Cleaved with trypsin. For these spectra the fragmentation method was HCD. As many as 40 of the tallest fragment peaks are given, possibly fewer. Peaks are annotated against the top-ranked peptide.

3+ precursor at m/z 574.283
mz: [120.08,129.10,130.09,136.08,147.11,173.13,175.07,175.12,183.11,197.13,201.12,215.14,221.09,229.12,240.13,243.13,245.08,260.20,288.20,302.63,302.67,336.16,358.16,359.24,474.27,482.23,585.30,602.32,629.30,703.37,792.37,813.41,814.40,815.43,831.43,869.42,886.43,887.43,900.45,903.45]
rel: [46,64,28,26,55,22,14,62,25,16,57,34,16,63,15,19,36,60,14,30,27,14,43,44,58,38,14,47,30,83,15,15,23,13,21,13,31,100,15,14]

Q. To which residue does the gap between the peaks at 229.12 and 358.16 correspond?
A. The spacing of 129.04 matches glutamate (E), whose residue mass is 129.04.

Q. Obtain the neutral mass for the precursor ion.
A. Using (m/z − 1.00728) × 3, the mass is 1719.827 Da.

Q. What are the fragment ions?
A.
  175.12 y1
  288.20 y2
  359.24 y3
  474.27 y4
  602.32 y5
  703.37 y6
  831.43 y7
  229.12 b2
  358.16 b3
  585.30 y5-NH3
  813.41 y7-H2O
  814.40 y7-NH3
  900.45 y8-H2O
  201.12 a2
  175.07 int SS
  215.14 int EL-CO
  243.13 int EL
  245.08 int DE

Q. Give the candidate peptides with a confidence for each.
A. LDELSGTSSQTQDAIR, 0.99